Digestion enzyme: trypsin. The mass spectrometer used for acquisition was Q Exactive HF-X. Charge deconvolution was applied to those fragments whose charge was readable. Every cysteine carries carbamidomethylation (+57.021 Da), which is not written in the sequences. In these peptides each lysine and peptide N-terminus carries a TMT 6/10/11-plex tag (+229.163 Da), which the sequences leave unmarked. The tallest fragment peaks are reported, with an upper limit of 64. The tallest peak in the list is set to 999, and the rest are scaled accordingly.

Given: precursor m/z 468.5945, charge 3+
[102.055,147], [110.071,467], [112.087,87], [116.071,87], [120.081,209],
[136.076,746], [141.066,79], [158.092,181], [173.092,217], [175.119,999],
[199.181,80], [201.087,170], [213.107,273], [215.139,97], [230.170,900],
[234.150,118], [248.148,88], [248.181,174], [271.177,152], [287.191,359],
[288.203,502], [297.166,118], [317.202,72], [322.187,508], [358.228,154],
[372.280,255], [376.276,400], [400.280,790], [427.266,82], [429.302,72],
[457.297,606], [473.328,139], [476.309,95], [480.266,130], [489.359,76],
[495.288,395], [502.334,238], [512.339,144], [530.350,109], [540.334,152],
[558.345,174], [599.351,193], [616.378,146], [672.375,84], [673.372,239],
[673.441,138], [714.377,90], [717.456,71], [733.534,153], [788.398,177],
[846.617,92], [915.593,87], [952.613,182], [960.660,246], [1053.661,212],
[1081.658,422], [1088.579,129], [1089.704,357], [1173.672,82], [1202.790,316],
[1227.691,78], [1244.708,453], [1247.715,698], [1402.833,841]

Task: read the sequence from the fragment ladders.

Precursor m/z 468.5945 at 3+ works out to 1402.762 Da neutral mass.

y series, read from the C-terminus, beginning at water plus a proton (19.018):
y1 175.119: +156.101 = R
y2 288.203: +113.084 = L/I
y4 502.334: +214.131 = maybe L/I + T; order not shown
y5 616.378: +114.044 = N
Final y -> MH+: 787.39 = residues not identified by this step

From the N-terminus, the b series, with one proton (1.007) as its origin:
b1 287.191: +286.184 = G with the terminal +229.16
b2 400.280: +113.089 = L/I
b3 457.297: +57.017 = G
b4 558.345: +101.048 = T
b5 673.372: +115.027 = D
b6 788.398: +115.026 = D

These steps get as far as GLGTDDN[gap 214.131]LR, leaving the gaps open. L is written for L/I.

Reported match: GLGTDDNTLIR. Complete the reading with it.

214.131 Da is TL, whose residues add up to 214.132.
The whole peptide comes to 1402.762 Da, against 1402.762 measured.

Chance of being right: 0.99
Identified fragments: 112.087 (immonium R-NH3), 158.092 (y1-NH3), 175.119 (y1), 230.170 (tag ion), 271.177 (y2-NH3), 287.191 (b1), 288.203 (y2), 372.280 (a2), 400.280 (b2), 429.302 (a3), 457.297 (b3), 502.334 (y4), 530.350 (a4), 540.334 (b4-H2O), 558.345 (b4), 599.351 (y5-NH3), 616.378 (y5), 673.372 (b5), 714.377 (y6-NH3), 788.398 (b6)